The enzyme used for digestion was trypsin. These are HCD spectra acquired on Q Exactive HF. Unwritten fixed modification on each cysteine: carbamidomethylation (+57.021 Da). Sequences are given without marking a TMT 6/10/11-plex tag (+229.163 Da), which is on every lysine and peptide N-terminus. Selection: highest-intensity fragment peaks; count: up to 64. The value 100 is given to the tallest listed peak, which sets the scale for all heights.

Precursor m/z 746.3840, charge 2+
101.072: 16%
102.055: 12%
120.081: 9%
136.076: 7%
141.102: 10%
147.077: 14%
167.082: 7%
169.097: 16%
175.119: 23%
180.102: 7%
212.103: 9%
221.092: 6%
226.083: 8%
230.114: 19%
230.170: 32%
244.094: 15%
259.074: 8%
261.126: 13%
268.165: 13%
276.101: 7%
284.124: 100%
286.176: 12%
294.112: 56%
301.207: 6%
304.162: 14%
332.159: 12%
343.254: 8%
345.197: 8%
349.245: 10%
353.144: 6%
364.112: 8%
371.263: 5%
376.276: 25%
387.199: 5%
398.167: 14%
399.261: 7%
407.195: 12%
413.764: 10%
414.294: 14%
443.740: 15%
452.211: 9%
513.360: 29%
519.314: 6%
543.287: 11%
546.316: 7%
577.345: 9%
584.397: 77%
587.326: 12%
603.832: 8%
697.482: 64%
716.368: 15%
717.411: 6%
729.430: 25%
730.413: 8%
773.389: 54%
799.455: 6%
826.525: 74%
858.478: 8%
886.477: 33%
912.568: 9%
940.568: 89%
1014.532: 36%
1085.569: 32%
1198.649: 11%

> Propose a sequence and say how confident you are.
DLEEGIQALM(+15.99)Q
Confidence: secure, 99%

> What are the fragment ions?
101.072 Imm-Q, 102.055 Imm-E, 147.077 y(1), 230.114 y(2)-CH4SO, 230.170 intact tag, 276.101 y(2)-H2O, 294.112 y(2), 345.197 b(1), 407.195 y(3), 587.326 b(3), 716.368 b(4), 773.389 b(5), 858.478 a(6), 886.477 b(6), 1014.532 b(7), 1085.569 b(8), 1198.649 b(9)

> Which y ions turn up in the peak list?
y1, y2 and y3.

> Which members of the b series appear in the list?
b1, b3, b4, b5, b6, b7, b8 and b9.

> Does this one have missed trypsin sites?
None present.